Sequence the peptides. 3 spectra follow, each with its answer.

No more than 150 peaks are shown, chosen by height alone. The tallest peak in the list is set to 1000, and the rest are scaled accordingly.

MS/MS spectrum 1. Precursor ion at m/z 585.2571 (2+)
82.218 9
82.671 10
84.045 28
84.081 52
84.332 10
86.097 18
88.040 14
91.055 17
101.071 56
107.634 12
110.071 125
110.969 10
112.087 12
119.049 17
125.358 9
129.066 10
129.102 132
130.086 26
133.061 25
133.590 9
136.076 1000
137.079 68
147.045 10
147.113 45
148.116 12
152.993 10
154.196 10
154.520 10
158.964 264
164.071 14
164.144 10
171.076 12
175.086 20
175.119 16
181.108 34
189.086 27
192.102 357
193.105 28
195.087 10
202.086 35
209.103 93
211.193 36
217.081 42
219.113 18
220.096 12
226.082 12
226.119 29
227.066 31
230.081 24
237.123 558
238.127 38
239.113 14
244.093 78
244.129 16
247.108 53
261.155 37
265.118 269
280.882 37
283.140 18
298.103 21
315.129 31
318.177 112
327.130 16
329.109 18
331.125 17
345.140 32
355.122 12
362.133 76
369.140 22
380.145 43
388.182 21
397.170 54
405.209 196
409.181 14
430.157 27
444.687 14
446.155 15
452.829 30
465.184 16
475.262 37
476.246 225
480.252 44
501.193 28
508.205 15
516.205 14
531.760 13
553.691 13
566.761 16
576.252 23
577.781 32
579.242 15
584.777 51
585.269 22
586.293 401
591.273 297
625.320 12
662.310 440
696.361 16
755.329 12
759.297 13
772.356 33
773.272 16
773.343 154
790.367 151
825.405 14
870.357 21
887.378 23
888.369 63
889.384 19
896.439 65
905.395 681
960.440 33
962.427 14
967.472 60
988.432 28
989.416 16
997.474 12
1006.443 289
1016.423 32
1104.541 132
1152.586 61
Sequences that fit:
1) YTDQADASGNK (confident, 99%)
Bond coverage: 10 of 10; Protein's organism: Nitrososphaera viennensis
Ions assigned:
* 136.076 = immonium Y
* 905.395 = y9
* 237.123 = a2
* 662.310 = y7
* 591.273 = y6
* 1006.443 = y10
* 265.118 = b2
* 476.246 = y5
* 405.209 = y4
* 773.343 = y8-NH3
* 790.367 = y8
* 129.102 = y1-H2O
* 318.177 = y3
* 244.093 = internal DQ
* 362.133 = b3-H2O
* 137.079 = immonium Y isotope
* 888.369 = y9-NH3
* 101.071 = immonium Q
* 247.108 = b2-H2O
* 84.081 = immonium K-NH3
* 147.113 = y1
* 380.145 = b3
* 217.081 = internal TD
* 238.127 = a2 isotope
* 261.155 = y2
* 772.356 = y8-H2O
* 345.140 = internal TDQ
* 315.129 = internal DQA
* 84.045 = immonium Q-NH3
* 988.432 = y10-H2O
* 189.086 = internal TD-CO
* 430.157 = internal DQAD
* 130.086 = y1-NH3
* 576.252 = parent-H2O^2
* 887.378 = y9-H2O
* 388.182 = y4-NH3
* 331.125 = internal DASG
* 244.129 = y2-NH3
* 989.416 = y10-NH3
* 327.130 = internal TDQ-H2O
* 508.205 = b4
* 579.242 = b5
* 444.687 = y9-NH3^2
* 88.040 = immonium D
* 148.116 = y1 isotope

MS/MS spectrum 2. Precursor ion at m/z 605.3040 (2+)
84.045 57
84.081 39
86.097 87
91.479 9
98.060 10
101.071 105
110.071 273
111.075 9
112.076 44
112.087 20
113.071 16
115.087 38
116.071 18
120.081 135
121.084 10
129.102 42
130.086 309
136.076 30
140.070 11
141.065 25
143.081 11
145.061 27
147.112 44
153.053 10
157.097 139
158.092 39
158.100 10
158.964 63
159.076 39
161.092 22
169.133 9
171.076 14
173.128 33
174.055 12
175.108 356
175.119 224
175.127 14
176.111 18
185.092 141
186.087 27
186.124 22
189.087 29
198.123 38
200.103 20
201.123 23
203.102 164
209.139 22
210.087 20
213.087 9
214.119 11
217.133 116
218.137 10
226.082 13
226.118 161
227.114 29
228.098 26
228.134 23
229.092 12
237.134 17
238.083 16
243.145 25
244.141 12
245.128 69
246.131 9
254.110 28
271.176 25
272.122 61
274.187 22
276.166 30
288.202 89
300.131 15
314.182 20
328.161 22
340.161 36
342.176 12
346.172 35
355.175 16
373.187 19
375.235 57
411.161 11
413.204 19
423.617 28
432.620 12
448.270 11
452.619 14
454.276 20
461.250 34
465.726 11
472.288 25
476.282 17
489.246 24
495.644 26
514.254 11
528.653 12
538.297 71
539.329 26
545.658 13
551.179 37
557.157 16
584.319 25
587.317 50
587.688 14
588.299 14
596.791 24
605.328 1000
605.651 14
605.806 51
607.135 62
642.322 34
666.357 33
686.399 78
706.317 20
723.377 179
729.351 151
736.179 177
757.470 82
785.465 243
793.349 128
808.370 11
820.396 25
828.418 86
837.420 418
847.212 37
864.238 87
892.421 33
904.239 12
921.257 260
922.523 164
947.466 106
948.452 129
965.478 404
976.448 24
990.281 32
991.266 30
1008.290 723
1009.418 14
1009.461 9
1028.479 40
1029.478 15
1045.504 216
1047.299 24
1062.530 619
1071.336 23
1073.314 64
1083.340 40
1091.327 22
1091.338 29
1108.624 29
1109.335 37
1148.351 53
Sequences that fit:
1) FPQNGQYTVR (confident, 99%)
Bond coverage: 9 of 9; Protein's organism: Nitrososphaera viennensis
Ions assigned:
* 1062.530 = y9
* 837.420 = y7
* 965.478 = y8
* 175.119 = y1
* 1045.504 = y9-NH3
* 723.377 = y6
* 120.081 = immonium F
* 948.452 = y8-NH3
* 217.133 = a2
* 947.466 = y8-H2O
* 101.071 = immonium Q
* 538.297 = y4
* 245.128 = b2
* 84.045 = immonium Q-NH3
* 375.235 = y3
* 158.092 = y1-NH3
* 340.161 = internal PQN
* 666.357 = y5
* 136.076 = immonium Y
* 820.396 = y7-NH3
* 596.791 = parent-NH3^2
* 274.187 = y2
* 112.087 = immonium R-NH3
* 373.187 = b3
* 355.175 = b3-H2O
* 300.131 = internal QNG
* 218.137 = a2 isotope
* 121.084 = immonium F isotope
* 246.131 = b2 isotope

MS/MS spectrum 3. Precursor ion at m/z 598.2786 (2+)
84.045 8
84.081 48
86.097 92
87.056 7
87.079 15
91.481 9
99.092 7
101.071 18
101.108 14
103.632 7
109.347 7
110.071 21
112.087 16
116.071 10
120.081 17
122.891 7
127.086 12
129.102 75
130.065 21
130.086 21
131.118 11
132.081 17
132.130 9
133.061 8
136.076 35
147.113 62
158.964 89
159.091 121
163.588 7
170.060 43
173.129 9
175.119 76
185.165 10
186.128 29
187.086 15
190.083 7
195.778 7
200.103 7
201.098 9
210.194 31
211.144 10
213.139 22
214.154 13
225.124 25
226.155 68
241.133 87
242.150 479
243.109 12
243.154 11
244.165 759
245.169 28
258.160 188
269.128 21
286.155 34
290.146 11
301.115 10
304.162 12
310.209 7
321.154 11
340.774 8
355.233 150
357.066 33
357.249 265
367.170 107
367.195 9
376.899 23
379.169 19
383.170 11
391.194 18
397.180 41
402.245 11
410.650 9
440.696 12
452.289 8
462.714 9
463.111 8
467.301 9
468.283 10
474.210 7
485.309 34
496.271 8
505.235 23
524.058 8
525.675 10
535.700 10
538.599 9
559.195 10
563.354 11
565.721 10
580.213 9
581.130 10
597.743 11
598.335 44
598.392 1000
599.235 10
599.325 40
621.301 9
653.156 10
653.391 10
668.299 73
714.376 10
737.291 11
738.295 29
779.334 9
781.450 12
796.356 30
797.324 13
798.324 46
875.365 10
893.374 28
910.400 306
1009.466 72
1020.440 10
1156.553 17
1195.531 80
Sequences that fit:
1) WVNQYNSER (confident, 99%)
Bond coverage: 8 of 8; Protein's organism: Nitrososphaera viennensis
Ions assigned:
* 910.400 = y7
* 258.160 = a2
* 159.091 = immonium W
* 175.119 = y1
* 668.299 = y5
* 1009.466 = y8
* 136.076 = immonium Y
* 286.155 = b2
* 796.356 = y6
* 893.374 = y7-NH3
* 505.235 = y4
* 391.194 = y3
* 101.071 = immonium Q
* 112.087 = immonium R-NH3
* 304.162 = y2
* 383.170 = b3-NH3
* 875.365 = b7-NH3
* 779.334 = y6-NH3
* 84.045 = immonium E-H2O
* 87.056 = immonium N

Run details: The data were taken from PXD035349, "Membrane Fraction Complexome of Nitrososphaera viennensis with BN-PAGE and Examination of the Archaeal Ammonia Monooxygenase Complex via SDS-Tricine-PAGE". The sample is from Nitrososphaera viennensis EN76. The proteins were cleaved with trypsin. Instrument for these spectra: Q Exactive HF. Fragments with a clear isotope pattern were recalculated as singly charged ions.